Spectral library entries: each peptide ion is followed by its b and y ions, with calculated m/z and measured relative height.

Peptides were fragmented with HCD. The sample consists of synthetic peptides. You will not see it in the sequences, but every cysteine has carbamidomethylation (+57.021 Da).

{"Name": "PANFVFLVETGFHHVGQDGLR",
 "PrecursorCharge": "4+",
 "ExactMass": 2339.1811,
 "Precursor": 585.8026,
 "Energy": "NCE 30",
 "mz": [169.097,175.119,283.140,345.224,430.208,441.233,441.890,460.251,509.762,517.927,529.277,583.297,611.807,645.331,662.331,676.345,726.853,744.400,776.387,789.429,832.929,881.459,888.498,906.463,1018.518],
 "h": [8.00,8.00,13.00,27.00,29.00,9.00,7.00,3.00,16.00,3.00,42.99,10.00,28.00,36.01,85.01,70.02,100.00,21.00,89.01,37.99,30.00,26.00,3.00,18.01,3.00],
 "ann": ["b2","y1","b3","y3","b4","y8++","y12+++","y4","y9++","y14+++","b5","y10++","y11++","y6","y12++","b6","y13++","y7","y14++","b7","y15++","y8","b8","y16++","y9"]}

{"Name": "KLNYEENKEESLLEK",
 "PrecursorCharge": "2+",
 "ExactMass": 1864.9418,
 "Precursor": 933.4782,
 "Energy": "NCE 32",
 "mz": [147.113,242.186,276.155,356.229,389.239,502.324,519.293,589.356,648.335,682.820,718.398,739.362,755.867,777.378,795.904,812.889,847.441,860.425,869.431,891.421,975.536,1019.516,1089.579,1148.558,1218.621,1277.601,1347.664,1364.633,1477.717,1510.727,1590.801,1624.770,1737.854],
 "h": [33.33,16.66,58.35,16.66,66.65,16.66,16.66,33.33,25.00,8.33,25.00,25.00,8.33,33.33,25.00,100.00,33.33,33.33,83.35,25.00,25.00,16.66,25.00,16.66,41.67,25.00,41.67,8.33,33.33,41.67,25.00,25.00,16.66],
 "ann": ["y1","b2","y2","b3","y3","y4","b4","y5","b5","b11++","y6","b12++","y12++","b6","b13++","y13++","y7","b14++","y14++","b7","y8","b8","y9","b9","y10","b10","y11","b11","b12","y12","b13","y13","y14"]}

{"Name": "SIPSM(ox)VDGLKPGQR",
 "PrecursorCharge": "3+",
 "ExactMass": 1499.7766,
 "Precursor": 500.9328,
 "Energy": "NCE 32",
 "mz": [175.119,201.123,229.130,293.177,360.199,378.230,435.743,457.252,485.277,532.244,558.795,585.347,602.311,650.838,698.431,755.452,870.479,969.548],
 "h": [11.00,18.01,17.00,5.00,5.00,17.00,4.00,100.00,8.00,3.00,16.00,15.00,42.99,60.99,3.00,26.00,21.00,12.00],
 "ann": ["y1","b2","y4++","y5++","y3","y7++","y8++","y4","y9++","b5","y10++","y5","y11++","y12++","y6","y7","y8","y9"]}

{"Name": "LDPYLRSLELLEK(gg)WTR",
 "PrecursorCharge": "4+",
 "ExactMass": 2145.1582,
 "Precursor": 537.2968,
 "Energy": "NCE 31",
 "mz": [175.119,229.118,276.167,352.696,417.217,462.246,473.759,530.301,544.293,553.318,607.672,640.023,678.365,704.384,772.931,829.473,833.426,911.005,946.510,1059.595,1087.578,1200.662],
 "h": [15.00,58.01,23.00,12.00,9.00,47.00,18.01,14.00,8.00,4.00,5.00,100.00,12.00,37.01,3.00,15.00,52.98,21.00,21.00,4.00,9.00,4.00],
 "ann": ["y1","b2","y2","y4++","y5++","y3","y6++","y7++","b9++","y12+++","y13+++","y14+++","y15+++","y4","y11++","y12++","y5","y13++","y6","y7","b9","b10"]}

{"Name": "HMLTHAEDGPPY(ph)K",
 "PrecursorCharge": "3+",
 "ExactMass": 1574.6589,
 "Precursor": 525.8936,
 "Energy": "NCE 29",
 "mz": [147.113,269.107,292.628,310.652,346.171,382.191,390.142,410.692,468.206,483.238,487.195,496.716,545.243,547.221,584.248,593.769,597.745,620.297,641.269,654.287,715.284,719.807,756.296,885.339,956.376,992.425],
 "h": [12.00,28.00,9.00,100.00,49.00,4.00,17.00,38.99,54.98,15.00,28.00,40.99,22.00,17.00,37.99,3.00,11.00,17.00,83.01,28.00,7.00,54.00,43.99,33.01,27.00,8.00],
 "ann": ["y1","b2","y4++","b5++","b6++","b3","y2","b7++","b8++","b4","y3","b9++","b10++","y9++","y4","b11++","y10++","b5","y5","y11++","b12++","y12++","y6","y7","y8","b9"]}

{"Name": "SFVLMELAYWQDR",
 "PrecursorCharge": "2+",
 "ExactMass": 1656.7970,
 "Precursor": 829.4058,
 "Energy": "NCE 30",
 "mz": [175.119,235.108,290.146,334.176,418.204,447.260,578.301,604.284,707.343,767.347,838.384,891.464,951.468,1080.511,1211.551,1324.635,1423.704],
 "h": [26.00,93.02,11.00,100.00,18.99,24.00,8.00,54.00,11.00,77.98,81.98,4.00,54.98,75.00,81.98,45.00,7.00],
 "ann": ["y1","b2","y2","b3","y3","b4","b5","y4","b6","y5","y6","b8","y7","y8","y9","y10","y11"]}

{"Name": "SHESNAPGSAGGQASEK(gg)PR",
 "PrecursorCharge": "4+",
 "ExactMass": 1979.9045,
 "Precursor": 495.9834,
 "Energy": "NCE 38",
 "mz": [172.108,175.119,225.098,257.658,272.172,313.630,354.141,365.696,372.191,441.173,465.244,476.239,514.310,555.216,557.784,626.253,643.352,678.337,730.384,780.327,801.421,929.480,986.501,1043.523,1114.560,1201.592,1258.613],
 "h": [3.00,9.00,48.00,2.00,54.00,3.00,36.01,5.00,2.00,13.00,2.00,2.00,37.01,42.99,2.00,75.00,40.99,13.00,100.00,3.00,79.00,11.00,15.00,23.00,7.00,3.00,9.00],
 "ann": ["y3+++","y1","b2","y3++","y2","b6++","b3","y5++","y10+++","b4","y7++","y14+++","y3","b5","y10++","b6","y4","y13++","y5","b8","y6","y7","y8","y9","y10","y11","y12"]}